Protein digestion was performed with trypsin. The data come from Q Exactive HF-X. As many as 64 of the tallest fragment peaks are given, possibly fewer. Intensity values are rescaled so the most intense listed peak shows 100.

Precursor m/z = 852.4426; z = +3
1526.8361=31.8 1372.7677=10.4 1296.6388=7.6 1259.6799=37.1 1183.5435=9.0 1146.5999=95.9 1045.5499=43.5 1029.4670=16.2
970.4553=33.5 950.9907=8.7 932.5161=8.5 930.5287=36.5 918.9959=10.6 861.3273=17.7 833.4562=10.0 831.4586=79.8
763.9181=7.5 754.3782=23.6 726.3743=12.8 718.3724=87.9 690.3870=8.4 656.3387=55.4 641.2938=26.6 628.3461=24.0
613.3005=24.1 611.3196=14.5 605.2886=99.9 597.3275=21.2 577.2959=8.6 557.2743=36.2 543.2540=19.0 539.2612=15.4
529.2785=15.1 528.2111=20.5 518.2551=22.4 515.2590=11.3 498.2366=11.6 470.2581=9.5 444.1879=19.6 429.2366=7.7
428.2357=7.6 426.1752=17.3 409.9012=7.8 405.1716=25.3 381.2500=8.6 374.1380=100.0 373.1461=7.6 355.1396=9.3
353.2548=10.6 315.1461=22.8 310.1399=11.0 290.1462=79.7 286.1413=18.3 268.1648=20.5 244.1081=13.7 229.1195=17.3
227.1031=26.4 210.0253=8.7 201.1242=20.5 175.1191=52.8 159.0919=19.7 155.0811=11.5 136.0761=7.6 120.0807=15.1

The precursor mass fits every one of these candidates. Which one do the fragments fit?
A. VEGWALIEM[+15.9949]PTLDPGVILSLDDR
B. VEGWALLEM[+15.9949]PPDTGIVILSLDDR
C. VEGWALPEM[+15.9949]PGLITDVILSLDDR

(C)
Matched ions (b and y): 12 for A, 12 for B and 21 for C.

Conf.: 99%
Fragment ions:
mz,ion
155.0811,internal-PG
159.0919,Imm-W
175.1191,y1
201.1242,a2
227.1031,internal-PE
229.1195,b2
244.1081,internal-GW
268.1648,internal-PGL
286.1413,b3
290.1462,y2
315.1461,internal-GWA
374.1380,internal-PEM[+15.9949]
381.2500,internal-PGLI
405.1716,y3
429.2366,internal-ITDV
444.1879,internal-EGWA
515.2590,a5
518.2551,y4
528.2111,internal-PEM[+15.9949]PG
543.2540,b5
597.3275,internal-PGLITD
605.2886,y5
628.3461,a6
641.2938,internal-PEM[+15.9949]PGL
656.3387,b6
718.3724,y6
763.9181,y14 2+
831.4586,y7
930.5287,y8
1029.4670,b9
1045.5499,y9
1146.5999,y10
1183.5435,b11
1259.6799,y11
1296.6388,b12
1372.7677,y12
1526.8361,y14